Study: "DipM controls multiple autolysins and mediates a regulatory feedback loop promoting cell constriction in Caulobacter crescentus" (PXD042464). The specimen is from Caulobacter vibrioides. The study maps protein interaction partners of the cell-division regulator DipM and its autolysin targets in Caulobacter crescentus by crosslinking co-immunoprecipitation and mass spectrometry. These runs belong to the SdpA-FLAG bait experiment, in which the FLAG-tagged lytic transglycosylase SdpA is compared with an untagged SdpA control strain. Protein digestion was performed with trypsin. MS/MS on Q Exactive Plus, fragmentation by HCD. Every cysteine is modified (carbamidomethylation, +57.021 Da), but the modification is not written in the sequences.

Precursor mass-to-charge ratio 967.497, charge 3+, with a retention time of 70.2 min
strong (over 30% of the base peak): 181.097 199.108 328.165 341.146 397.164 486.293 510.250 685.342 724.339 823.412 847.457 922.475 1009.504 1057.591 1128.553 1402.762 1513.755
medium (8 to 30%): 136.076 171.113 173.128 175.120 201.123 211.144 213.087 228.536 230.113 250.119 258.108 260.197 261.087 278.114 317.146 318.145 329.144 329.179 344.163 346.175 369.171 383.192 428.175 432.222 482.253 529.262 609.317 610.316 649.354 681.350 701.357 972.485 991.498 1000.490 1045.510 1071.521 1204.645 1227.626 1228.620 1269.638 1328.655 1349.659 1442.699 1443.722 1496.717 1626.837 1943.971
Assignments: nothing assigned
Potential peptides: none found
Precursor neutral mass: 2899.469 Da